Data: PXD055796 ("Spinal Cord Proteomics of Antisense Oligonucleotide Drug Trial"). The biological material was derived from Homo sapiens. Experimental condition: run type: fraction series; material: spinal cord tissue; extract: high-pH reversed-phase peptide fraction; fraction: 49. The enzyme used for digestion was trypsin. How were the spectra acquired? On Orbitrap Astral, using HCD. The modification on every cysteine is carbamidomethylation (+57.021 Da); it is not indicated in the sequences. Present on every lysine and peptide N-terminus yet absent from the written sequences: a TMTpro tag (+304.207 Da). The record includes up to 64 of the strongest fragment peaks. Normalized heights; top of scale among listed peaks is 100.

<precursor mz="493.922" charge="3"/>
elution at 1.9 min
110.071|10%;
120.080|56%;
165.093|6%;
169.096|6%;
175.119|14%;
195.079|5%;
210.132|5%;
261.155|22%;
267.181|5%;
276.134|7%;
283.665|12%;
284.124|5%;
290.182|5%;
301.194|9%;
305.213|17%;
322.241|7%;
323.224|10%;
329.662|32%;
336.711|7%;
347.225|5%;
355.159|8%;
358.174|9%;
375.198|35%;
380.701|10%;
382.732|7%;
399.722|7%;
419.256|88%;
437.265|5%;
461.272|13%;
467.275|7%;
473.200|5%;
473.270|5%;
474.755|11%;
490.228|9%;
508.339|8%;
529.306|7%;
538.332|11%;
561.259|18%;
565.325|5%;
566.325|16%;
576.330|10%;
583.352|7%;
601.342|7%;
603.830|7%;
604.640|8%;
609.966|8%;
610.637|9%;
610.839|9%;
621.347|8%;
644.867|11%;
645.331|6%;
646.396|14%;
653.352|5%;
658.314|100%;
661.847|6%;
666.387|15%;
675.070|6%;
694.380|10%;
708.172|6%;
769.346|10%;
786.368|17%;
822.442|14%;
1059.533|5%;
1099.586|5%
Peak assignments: imm(F) = 120.080 | internal PA = 169.096 | y1 = 175.119 | internal FQ = 276.134 | internal PAD = 284.124 | cleaved tag = 305.213 | y6^2 = 329.662 | internal PADA = 355.159 | y3-NH3 = 358.174 | y3 = 375.198 | b1 = 419.256 | y4-NH3 = 473.200 | y4 = 490.228 | a2 = 538.332 | y5 = 561.259 | b2 = 566.325 | y6 = 658.314 | a3 = 666.387 | b3 = 694.380 | y7-NH3 = 769.346 | y7 = 786.368 | b4 = 822.442
Likeliest peptide: NFQQPADAER (very strong)
PTMs: only the fixed ones | Elemental formula: C57[13C]7H99N17[15N]2O21 | Calculated mass: 1478.7438 Da | Share of listed intensity explained: 61% | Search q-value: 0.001